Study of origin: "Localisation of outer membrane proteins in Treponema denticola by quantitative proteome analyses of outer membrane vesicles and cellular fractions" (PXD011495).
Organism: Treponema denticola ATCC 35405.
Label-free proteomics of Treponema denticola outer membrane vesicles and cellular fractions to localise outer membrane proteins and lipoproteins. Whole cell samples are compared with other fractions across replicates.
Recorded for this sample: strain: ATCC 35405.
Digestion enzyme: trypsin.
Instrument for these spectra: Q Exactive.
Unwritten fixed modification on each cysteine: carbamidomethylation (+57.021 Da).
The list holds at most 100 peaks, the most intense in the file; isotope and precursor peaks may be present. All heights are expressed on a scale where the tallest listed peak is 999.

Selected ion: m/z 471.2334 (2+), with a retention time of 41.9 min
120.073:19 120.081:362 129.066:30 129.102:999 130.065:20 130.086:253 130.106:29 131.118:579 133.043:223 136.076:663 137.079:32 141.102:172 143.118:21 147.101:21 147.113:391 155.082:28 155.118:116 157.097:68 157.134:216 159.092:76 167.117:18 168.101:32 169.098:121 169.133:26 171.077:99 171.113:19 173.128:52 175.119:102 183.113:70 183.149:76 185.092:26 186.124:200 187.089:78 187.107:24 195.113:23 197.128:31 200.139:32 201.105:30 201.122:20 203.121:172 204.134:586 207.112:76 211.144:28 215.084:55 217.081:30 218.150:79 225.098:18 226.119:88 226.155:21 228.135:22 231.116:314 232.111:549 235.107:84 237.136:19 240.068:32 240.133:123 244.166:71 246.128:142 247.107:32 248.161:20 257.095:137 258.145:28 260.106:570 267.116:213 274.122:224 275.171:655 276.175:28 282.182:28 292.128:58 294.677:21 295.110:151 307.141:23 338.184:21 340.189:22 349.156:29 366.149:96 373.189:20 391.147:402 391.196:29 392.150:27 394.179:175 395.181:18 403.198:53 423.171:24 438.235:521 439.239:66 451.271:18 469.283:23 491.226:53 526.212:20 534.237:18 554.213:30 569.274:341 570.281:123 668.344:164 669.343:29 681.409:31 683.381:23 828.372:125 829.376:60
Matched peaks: 129.102 y1-H2O; 130.086 y1-NH3; 130.106 y1-H2O iso1; 133.043 Imm-C(cam); 136.076 Imm-Y; 137.079 Imm-Y iso1; 147.113 y1; 186.124 y2-H2O; 187.107 y2-NH3; 204.134 y2; 246.128 a2; 258.145 y3-NH3; 274.122 b2; 275.171 y3; 276.175 y3 iso1; 292.128 YAG internal; 366.149 MYA internal; 373.189 b3; 391.147 CVM internal; 392.150 CVM internal iso1; 394.179 VMY internal; 395.181 VMY internal iso1; 423.171 MYAG internal; 438.235 y4; 439.239 y4 iso1; 554.213 CVMY internal; 569.274 y5; 570.281 y5 iso1; 668.344 y6; 669.343 y6 iso1; 828.372 y7; 829.376 y7 iso1
Peptide: ICVMYAGK
Certainty: high
Modifications: only the fixed ones; Molecular formula: C41H68N10O11S2; Precursor mass error: +1.3 ppm; Share of listed intensity explained: 53%; Bonds covered: 7 of 7; Protein match: Oligopeptide/dipeptide ABC transporter, ATP-binding protein (TDE_1075, Q73NS7); Taxon: Treponema denticola; Neutral mass: 940.452 Da